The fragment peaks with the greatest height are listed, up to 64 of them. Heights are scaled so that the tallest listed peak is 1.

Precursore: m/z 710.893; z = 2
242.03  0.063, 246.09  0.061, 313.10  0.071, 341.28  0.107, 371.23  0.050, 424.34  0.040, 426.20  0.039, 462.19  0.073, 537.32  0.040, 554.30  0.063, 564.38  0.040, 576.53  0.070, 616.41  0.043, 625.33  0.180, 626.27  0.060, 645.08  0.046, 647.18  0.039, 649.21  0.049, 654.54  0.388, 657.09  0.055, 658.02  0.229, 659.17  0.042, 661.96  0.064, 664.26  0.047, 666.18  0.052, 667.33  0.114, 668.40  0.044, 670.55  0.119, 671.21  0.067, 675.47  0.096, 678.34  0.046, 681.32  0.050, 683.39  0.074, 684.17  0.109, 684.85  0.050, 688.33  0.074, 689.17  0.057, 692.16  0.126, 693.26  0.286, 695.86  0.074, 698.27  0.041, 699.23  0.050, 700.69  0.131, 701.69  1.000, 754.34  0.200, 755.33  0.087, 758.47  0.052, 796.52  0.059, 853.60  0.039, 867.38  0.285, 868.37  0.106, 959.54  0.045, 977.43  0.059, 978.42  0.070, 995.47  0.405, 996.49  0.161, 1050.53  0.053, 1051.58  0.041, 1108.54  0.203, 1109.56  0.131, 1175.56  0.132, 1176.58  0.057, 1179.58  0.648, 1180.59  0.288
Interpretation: IKAIQLEYSEAR [very strong]
Modifications: none
Elemental formula: C63H105N17O20
Monoisotopic mass: 1419.7722 Da
Explained intensity: 66%
Backbone bonds with an ion: 9 of 11
Source protein: 26S proteasome non-ATPase regulatory subunit 3 (Psmd3, P14685)
Location: 291-302
Order taken from the database: S9-E10, A11-R12
Annotation:
242.03  0.063 (b2), 246.09  0.061 (y2), 313.10  0.071 (b3), 341.28  0.107 (n/a), 371.23  0.050 (n/a), 424.34  0.040 (n/a), 426.20  0.039 (b4), 462.19  0.073 (y4), 537.32  0.040 (b5-NH3), 554.30  0.063 (b5), 564.38  0.040 (n/a), 576.53  0.070 (n/a), 616.41  0.043 (n/a), 625.33  0.180 (y5), 626.27  0.060 (y5 iso1), 645.08  0.046 (n/a), 647.18  0.039 (n/a), 649.21  0.049 (n/a), 654.54  0.388 (y11 2+), 657.09  0.055 (n/a), 658.02  0.229 (n/a), 659.17  0.042 (n/a), 661.96  0.064 (n/a), 664.26  0.047 (n/a), 666.18  0.052 (n/a), 667.33  0.114 (b6), 668.40  0.044 (b6 iso1), 670.55  0.119 (n/a), 671.21  0.067 (n/a), 675.47  0.096 (n/a), 678.34  0.046 (n/a), 681.32  0.050 (n/a), 683.39  0.074 (n/a), 684.17  0.109 (n/a), 684.85  0.050 (n/a), 688.33  0.074 (n/a), 689.17  0.057 (n/a), 692.16  0.126 (n/a), 693.26  0.286 (n/a), 695.86  0.074 (n/a), 698.27  0.041 (n/a), 699.23  0.050 (n/a), 700.69  0.131 (n/a), 701.69  1.000 (prec-H2O 2+), 754.34  0.200 (y6), 755.33  0.087 (y6 iso1), 758.47  0.052 (n/a), 796.52  0.059 (b7), 853.60  0.039 (n/a), 867.38  0.285 (y7), 868.37  0.106 (y7 iso1), 959.54  0.045 (b8), 977.43  0.059 (y8-H2O), 978.42  0.070 (y8-NH3), 995.47  0.405 (y8), 996.49  0.161 (y8 iso1), 1050.53  0.053 (n/a), 1051.58  0.041 (n/a), 1108.54  0.203 (y9), 1109.56  0.131 (y9 iso1), 1175.56  0.132 (b10), 1176.58  0.057 (b10 iso1), 1179.58  0.648 (y10), 1180.59  0.288 (y10 iso1)

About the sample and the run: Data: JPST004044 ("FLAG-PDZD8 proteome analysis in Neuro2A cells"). The biological source of the sample is Mus musculus. Recorded for this sample: strain: Neuro2A; material: cells; extract: FLAG immunoprecipitate. The protein sample was treated with trypsin for digestion. MS/MS acquired on LTQ Orbitrap. MS2 resolution: low (0.5 m/z tolerance).